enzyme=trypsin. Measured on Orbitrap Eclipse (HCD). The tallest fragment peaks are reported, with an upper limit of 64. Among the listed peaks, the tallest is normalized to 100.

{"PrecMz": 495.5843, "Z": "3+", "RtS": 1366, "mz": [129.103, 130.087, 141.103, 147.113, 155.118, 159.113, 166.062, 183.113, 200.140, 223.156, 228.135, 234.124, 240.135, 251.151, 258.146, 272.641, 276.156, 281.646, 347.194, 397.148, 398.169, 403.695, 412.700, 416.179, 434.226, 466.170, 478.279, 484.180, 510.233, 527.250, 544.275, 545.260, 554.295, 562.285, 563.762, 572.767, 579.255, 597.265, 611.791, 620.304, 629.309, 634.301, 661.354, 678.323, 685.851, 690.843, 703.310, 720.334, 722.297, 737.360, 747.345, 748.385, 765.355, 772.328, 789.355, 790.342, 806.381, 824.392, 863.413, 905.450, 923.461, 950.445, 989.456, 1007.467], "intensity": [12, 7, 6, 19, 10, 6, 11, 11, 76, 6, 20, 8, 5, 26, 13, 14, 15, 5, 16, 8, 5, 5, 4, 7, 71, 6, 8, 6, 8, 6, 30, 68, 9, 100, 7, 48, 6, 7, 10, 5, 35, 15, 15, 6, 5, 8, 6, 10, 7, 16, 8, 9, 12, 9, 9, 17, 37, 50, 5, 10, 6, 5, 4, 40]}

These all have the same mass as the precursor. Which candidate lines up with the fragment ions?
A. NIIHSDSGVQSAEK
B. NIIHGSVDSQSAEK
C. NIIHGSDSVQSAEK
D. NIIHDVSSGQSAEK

Pick C, NIIHGSDSVQSAEK. Matches among the b and y ions: 16 for A, 15 for B, 20 for C and 13 for D.

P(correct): 0.99
Ions assigned: y5+ = 562.285 | a2+ = 200.140 | y4+ = 434.226 | y5-NH3+ = 545.260 | b8+ = 824.392 | y11++ = 572.767 | y10+ = 1007.467 | b8-H2O+ = 806.381 | y12++ = 629.309 | y5-H2O+ = 544.275 | internal IH = 251.151 | b2+ = 228.135 | y1+ = 147.113 | y3+ = 347.194 | b7+ = 737.360 | y6+ = 661.354 | y2+ = 276.156 | y5-H2O++ = 272.641 | y2-H2O+ = 258.146 | y1-H2O+ = 129.103 | b7-NH3+ = 720.334 | b9-H2O+ = 905.450 | y7+ = 748.385 | b4+ = 478.279 | internal HGSD = 397.148 | internal QSAE = 416.179 | y11-H2O++ = 563.762 | y1-NH3+ = 130.087 | b9+ = 923.461 | internal IH-CO = 223.156 | y5++ = 281.646 | y12-H2O++ = 620.304 | y13++ = 685.851 | y9+ = 950.445 | y8+ = 863.413 | b8-H2O++ = 403.695 | b8++ = 412.700 | y10-H2O+ = 989.456